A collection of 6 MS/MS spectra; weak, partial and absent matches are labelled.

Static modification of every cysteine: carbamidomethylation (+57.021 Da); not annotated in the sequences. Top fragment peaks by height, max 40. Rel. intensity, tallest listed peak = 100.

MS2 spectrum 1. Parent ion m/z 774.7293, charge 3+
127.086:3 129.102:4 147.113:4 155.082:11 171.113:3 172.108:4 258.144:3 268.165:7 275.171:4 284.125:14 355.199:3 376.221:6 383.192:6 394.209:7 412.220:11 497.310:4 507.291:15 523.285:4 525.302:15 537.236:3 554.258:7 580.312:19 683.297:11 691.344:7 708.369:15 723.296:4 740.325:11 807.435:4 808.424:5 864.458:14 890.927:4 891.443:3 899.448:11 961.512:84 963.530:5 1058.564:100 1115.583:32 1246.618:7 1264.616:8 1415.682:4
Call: IGSPGLPGEVGNEGPPGVQGFTGAK
Match confidence: very high, 99%
Could also be: n/a
Matched peaks:
internal PG-CO: 127.086
y1-H2O+: 129.102
y1+: 147.113
internal PG: 155.082
b2+: 171.113
b3+: 258.144
internal PGL: 268.165
y3+: 275.171
internal PGE: 284.125
b4+: 355.199
y4+: 376.221
internal PGEV: 383.192
b5-H2O+: 394.209
b5+: 412.220
a6+: 497.310
b6-H2O+: 507.291
y5+: 523.285
b6+: 525.302
internal PGEVGN: 554.258
y6+: 580.312
y7-NH3+: 691.344
y7+: 708.369
y8+: 807.435
b9+: 808.424
y9+: 864.458
y19-NH3++: 890.927
y19++: 899.448
y10+: 961.512
y11+: 1058.564
y12+: 1115.583
b14-H2O+: 1246.618
b14+: 1264.616
y15+: 1415.682

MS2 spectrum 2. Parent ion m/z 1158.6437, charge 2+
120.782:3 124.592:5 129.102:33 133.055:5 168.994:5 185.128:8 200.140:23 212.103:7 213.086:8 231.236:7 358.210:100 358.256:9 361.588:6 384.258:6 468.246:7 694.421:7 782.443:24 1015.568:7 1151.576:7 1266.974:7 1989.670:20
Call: LAAKPQLELIDENVPDLVPNK
Match confidence: low, 60%
Could also be: anything else [low, 40%]
Matched peaks:
y1-H2O+: 129.102
b2+: 185.128
internal AK: 200.140
internal PN: 212.103
internal PD: 213.086
y3+: 358.210
b4+: 384.258
internal PQLE: 468.246
y7+: 782.443

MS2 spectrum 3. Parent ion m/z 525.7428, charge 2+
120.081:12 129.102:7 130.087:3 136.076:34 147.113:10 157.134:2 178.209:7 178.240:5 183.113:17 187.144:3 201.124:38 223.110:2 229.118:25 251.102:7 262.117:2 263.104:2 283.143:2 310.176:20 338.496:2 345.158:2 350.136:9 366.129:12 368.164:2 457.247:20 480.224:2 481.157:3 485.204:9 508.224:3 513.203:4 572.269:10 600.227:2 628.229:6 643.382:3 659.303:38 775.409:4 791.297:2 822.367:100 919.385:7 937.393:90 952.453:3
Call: LDYSDFYK
Match confidence: very high, 99%
Could also be: n/a
Matched peaks:
immonium F: 120.081
y1-H2O+: 129.102
y1-NH3+: 130.087
immonium Y: 136.076
y1+: 147.113
a2+: 201.124
internal YS-CO: 223.110
b2+: 229.118
internal YS: 251.102
internal DF: 263.104
y2+: 310.176
internal SDF: 350.136
internal DYS: 366.129
y3+: 457.247
internal DYSD: 481.157
y4+: 572.269
y5+: 659.303
y6+: 822.367
y7-H2O+: 919.385
y7+: 937.393

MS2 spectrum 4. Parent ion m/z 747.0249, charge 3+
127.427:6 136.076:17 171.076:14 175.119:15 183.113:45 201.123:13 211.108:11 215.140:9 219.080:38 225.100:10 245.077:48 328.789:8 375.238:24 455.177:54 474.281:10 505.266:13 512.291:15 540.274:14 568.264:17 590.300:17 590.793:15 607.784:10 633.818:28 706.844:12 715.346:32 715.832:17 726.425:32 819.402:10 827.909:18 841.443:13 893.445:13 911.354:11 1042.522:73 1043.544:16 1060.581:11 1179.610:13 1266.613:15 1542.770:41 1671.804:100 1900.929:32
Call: (pyro)-QVEDIELYSHSNDTLHSLR
Match confidence: very high, 99%
Could also be: n/a
Matched peaks:
immonium Y: 136.076
y1+: 175.119
a2+: 183.113
internal SL: 201.123
b2+: 211.108
internal TL: 215.140
internal SH: 225.100
internal ED: 245.077
y3+: 375.238
b4+: 455.177
y4+: 512.291
b5+: 568.264
y10++: 590.300
y11++: 633.818
y12-NH3++: 706.844
y12++: 715.346
y6+: 726.425
y14-NH3++: 827.909
y7+: 841.443
y9+: 1042.522
y10+: 1179.610
y11+: 1266.613
y13+: 1542.770
y14+: 1671.804

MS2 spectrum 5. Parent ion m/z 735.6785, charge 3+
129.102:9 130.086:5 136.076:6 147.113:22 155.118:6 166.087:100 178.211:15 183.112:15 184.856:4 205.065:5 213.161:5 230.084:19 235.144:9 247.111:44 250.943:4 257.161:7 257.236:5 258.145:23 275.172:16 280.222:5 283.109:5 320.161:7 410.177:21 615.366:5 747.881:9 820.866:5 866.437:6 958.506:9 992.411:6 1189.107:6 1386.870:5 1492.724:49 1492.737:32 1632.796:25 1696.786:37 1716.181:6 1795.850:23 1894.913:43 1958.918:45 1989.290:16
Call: VM(ox)YVGM(ox)PDTEDRYDILQK
Match confidence: high, 90%
Could also be: n/a
Matched peaks:
y1-H2O+: 129.102
y1-NH3+: 130.086
immonium Y: 136.076
y1+: 147.113
b2-CH4SO+: 183.112
internal GM(ox): 205.065
b2+: 247.111
y2-H2O+: 257.161
y2-NH3+: 258.145
y2+: 275.172
internal YVG: 320.161
b3+: 410.177
y12+: 1492.724
y14-CH4SO+: 1632.796
y14+: 1696.786
y15+: 1795.850
y16-CH4SO+: 1894.913
y16+: 1958.918

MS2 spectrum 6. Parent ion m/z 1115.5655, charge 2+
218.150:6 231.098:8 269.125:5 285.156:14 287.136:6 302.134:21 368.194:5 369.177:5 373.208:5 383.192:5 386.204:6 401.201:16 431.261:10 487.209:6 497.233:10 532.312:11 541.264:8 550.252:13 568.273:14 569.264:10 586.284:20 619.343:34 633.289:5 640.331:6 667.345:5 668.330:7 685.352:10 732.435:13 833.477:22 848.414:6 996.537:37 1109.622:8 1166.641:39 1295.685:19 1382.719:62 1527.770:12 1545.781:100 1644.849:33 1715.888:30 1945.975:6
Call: VGQTEAVYSEGIYTLSTNVAK
Match confidence: very high, 99%
Could also be: n/a
Matched peaks:
y2+: 218.150
internal TE: 231.098
internal GQT-H2O: 269.125
b3+: 285.156
internal GQT: 287.136
internal TEA: 302.134
b4-H2O+: 368.194
b4-NH3+: 369.177
b4+: 386.204
internal TEAV: 401.201
y4+: 431.261
b5-H2O+: 497.233
y5+: 532.312
b6-H2O+: 568.273
b6+: 586.284
y6+: 619.343
b7-H2O+: 667.345
b7-NH3+: 668.330
b7+: 685.352
y8+: 833.477
b8+: 848.414
y9+: 996.537
y10+: 1109.622
y11+: 1166.641
y12+: 1295.685
y13+: 1382.719
y14-H2O+: 1527.770
y14+: 1545.781
y15+: 1644.849
y16+: 1715.888
y18+: 1945.975

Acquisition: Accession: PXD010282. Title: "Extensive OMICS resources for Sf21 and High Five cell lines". Species in the dataset: Spodoptera frugiperda and Trichoplusia ni. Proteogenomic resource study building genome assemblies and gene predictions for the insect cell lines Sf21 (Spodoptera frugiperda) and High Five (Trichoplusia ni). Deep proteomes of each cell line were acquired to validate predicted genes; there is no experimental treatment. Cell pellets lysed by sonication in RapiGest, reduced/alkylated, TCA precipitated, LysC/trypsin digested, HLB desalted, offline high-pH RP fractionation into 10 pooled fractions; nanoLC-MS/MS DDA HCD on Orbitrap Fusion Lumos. Protease for the digest: trypsin. Charge deconvolution was applied to those fragments whose charge was readable.